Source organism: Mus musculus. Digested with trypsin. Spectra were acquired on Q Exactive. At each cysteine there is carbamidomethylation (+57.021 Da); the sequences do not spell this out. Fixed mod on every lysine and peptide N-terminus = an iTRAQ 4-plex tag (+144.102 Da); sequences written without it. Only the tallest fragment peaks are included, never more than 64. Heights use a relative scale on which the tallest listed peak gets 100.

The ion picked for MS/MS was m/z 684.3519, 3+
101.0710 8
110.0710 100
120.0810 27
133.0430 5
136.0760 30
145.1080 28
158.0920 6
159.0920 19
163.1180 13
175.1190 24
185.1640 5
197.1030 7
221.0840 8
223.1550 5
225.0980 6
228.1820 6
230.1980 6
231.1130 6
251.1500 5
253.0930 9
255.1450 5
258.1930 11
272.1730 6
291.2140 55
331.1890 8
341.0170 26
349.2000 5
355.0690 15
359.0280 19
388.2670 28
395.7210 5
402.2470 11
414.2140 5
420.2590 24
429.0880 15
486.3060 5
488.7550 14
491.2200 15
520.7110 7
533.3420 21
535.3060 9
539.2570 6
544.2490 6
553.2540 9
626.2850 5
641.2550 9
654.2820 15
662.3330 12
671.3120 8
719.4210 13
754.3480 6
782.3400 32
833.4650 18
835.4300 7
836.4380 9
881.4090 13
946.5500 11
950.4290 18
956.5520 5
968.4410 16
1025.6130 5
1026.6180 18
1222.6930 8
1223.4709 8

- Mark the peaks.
  291.2140 → y1 +K
420.2590 → y2 +E
533.3420 → y3 +L
719.4210 → y4 +W
833.4650 → y5 +N
946.5500 → y6 +L
331.1890 → b1 +W
491.2200 → b2 +C
654.2820 → b3 +Y
782.3400 → b4 +Q
881.4090 → b5 +V
968.4410 → b6 +S
553.2540 → b7(2+) +H
402.2470 → y2-H2O
950.4290 → b6-H2O
544.2490 → b7-H2O(2+)
626.2850 → a3
754.3480 → a4
197.1030 → int. SH-CO
223.1550 → int. HL-CO
225.0980 → int. SH
251.1500 → int. HL
414.2140 → int. LNW
101.0710 → imm Q
110.0710 → imm H
133.0430 → imm C(cam)
136.0760 → imm Y
159.0920 → imm W
145.1080 → tag ion

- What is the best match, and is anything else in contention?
  WCYQVSHLNWLEK (99%)

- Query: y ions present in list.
  y1, y2, y3, y4, y5 and y6.

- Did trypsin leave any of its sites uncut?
  No missed sites.

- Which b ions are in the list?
  b1, b2, b3, b4, b5, b6 and b7.

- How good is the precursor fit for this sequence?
  Compared with the calculated m/z (684.3519), the error amounts to 0.0 ppm.